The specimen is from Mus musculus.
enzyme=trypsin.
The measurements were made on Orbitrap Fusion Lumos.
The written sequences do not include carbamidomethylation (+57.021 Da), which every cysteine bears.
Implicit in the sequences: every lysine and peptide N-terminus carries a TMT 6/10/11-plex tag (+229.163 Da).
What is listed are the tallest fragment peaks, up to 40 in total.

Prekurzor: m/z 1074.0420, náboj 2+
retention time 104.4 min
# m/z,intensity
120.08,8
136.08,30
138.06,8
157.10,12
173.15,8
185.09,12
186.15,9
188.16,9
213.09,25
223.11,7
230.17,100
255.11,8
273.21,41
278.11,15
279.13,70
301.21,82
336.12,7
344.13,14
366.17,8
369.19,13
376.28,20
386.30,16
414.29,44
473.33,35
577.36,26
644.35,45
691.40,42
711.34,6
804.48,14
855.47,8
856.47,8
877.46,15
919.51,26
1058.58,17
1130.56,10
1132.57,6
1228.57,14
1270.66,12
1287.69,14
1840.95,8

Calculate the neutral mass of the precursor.
2146.069 Da, the result of (m/z minus 1.00728) times 2.

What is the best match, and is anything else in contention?
AIYNIDRPDMISYSPY - near certain, 99%

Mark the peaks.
{"136.08": "immonium Y", "157.10": "SP-CO internal", "185.09": "SP internal", "213.09": "PD internal", "230.17": "cleaved tag", "273.21": "a1", "278.11": "YN internal", "279.13": "y2", "301.21": "b1", "344.13": "PDM internal", "366.17": "y3", "369.19": "DRP internal", "386.30": "a2", "414.29": "b2", "577.36": "b3", "644.35": "b9++", "691.40": "b4", "804.48": "b5", "919.51": "b6", "1058.58": "b7-NH3", "1228.57": "y10", "1270.66": "b9-NH3", "1287.69": "b9"}

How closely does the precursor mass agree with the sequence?
The error is +4.0 ppm, given a calculated m/z of 1074.0377.

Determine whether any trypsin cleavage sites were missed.
No.